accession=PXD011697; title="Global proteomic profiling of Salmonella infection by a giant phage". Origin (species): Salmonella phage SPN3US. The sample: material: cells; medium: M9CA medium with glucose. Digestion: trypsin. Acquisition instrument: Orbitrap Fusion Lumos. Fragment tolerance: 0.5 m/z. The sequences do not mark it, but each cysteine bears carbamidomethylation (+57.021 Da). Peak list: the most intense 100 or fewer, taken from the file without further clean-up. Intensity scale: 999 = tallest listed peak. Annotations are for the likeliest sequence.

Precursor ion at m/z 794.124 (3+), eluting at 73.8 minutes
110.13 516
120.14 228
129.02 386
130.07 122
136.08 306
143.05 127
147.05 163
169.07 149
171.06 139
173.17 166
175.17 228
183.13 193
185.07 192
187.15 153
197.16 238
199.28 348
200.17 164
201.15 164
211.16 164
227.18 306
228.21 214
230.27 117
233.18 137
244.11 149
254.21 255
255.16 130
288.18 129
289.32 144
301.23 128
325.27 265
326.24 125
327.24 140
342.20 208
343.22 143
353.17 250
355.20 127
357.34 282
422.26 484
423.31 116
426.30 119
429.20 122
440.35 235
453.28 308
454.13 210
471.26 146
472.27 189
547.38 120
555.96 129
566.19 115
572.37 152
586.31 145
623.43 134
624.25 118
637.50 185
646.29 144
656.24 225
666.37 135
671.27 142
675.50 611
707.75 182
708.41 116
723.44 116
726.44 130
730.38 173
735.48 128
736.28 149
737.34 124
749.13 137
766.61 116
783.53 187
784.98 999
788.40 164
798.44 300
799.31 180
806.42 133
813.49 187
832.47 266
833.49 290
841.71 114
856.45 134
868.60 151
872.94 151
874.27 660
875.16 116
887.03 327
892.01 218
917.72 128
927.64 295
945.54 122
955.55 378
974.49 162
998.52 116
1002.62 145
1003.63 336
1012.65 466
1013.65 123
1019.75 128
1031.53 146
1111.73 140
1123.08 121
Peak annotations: a_2 199.28, b_2 227.18, y_7 798.44, y_18++ 927.64, y_1 175.17, y_17++ 892.01, b_3 342.20, p-H2O+++ 788.40, y_10 1111.73, y_16++ 856.45, b_10 998.52
Ranking:
1. LLDNAAADLTAISGQKPLITKAR (confidence 0.99)
Share of listed intensity explained: 12%
Cleavages seen: 9 of 22
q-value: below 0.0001